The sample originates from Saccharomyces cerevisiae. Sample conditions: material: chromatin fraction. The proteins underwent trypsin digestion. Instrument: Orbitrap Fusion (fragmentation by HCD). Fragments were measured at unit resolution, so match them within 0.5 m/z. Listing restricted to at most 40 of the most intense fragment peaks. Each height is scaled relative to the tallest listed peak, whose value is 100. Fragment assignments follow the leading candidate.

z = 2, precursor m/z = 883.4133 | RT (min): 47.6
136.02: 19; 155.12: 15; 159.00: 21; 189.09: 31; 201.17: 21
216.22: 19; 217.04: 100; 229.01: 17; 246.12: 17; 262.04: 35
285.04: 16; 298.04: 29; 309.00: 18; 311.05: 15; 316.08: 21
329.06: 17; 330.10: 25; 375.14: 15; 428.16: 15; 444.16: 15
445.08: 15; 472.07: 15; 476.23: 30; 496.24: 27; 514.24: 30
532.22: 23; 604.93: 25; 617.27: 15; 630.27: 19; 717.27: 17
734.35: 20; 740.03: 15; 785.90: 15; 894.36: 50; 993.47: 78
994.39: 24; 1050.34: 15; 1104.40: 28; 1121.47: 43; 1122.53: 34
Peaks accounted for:
262.04,y_2 +DK
375.14,y_3 +I
476.23,y_4 +T
734.35,y_6 +EE
894.36,y_7 +C(+57.02)
993.47,y_8 +V
1121.47,y_9 +Q
217.04,b_2 +SE
330.10,b_3 +I
445.08,b_4 +D
532.22,b_5 +S
717.27,y_6-17
1104.40,y_9-17
428.16,b_4-17
514.24,b_5-18
189.09,a_2
617.27,a_6
994.39,y_8 isotope
1122.53,y_9 isotope
Assignment: SEIDSLQVC(+57.02)EETIDK (prob. 99%)
Theoretical neutral mass: 1764.8088 Da; Share of listed intensity explained: 62%; Protein match: Ribosomal lysine N-methyltransferase 4 (RKM4, Q12504); Organism: Saccharomyces cerevisiae; Order not shown by the fragments: S1-E2, D14-K15